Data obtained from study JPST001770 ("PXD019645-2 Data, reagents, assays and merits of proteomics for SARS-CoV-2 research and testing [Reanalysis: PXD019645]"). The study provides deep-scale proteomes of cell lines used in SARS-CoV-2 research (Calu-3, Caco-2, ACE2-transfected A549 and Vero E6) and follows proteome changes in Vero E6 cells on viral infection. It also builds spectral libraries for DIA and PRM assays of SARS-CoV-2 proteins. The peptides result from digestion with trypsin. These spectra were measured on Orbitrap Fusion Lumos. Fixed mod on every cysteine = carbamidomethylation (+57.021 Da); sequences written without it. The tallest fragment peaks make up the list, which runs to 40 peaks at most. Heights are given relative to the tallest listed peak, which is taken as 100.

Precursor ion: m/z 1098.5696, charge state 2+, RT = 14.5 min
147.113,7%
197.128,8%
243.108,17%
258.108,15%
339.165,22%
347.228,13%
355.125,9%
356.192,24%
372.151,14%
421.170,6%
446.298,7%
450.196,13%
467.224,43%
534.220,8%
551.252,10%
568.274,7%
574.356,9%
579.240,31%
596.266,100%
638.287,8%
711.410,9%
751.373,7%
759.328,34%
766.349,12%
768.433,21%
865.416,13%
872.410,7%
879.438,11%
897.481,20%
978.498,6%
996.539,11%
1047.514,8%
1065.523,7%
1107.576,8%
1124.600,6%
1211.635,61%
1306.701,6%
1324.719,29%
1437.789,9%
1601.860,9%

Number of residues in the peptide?
Peptide length = 19 residues.

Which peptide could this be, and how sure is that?
[Gln->pyro-Glu]-QINQEYLISQVEGHQVSLK 99%

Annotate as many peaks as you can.
y1 (147.113), a2 (197.128), internal NQ (243.108), internal QE (258.108), b3 (339.165), y3 (347.228), internal INQ (356.192), internal NQE (372.151), internal QEY (421.170), y4 (446.298), b4-NH3 (450.196), b4 (467.224), a5 (568.274), y5 (574.356), b5-NH3 (579.240), b5 (596.266), y6 (711.410), b6 (759.328), y7 (768.433), b7 (872.410), y8 (897.481), y9 (996.539), y10-NH3 (1107.576), y10 (1124.600), y11 (1211.635), y12-H2O (1306.701), y12 (1324.719), y13 (1437.789)